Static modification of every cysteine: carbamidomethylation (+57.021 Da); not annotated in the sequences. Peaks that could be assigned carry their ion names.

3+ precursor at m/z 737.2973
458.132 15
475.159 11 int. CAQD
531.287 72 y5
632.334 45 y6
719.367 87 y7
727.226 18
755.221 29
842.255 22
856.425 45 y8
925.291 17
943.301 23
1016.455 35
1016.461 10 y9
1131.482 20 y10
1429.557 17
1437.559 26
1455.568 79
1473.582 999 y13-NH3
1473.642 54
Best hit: CSEQSKCAQDCHSTPTGTR (prob. 90%)
Modifications: only the fixed ones
Monoisotopic mass: 2208.8947 Da
Intensity explained: 79%
Backbone bonds with an ion: 6 of 18
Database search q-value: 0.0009
Measured neutral mass: 2208.870 Da
Residues whose order the peaks leave open: C1-Q9, P15-R19

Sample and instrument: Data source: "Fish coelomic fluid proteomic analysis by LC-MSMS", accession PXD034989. The study characterises the proteome of rainbow trout coelomic fluid and looks for proteins that explain why salmonid eggs stay viable after ovulation. Coelomic fluid from three salmonid species was compared with ovarian fluid from non-salmonid fishes. Rainbow trout coelomic fluid was also fractionated by gel filtration and anion exchange, and the fractions that preserved egg viability were analysed. The digestion used trypsin. The peptides were measured on timsTOF Pro.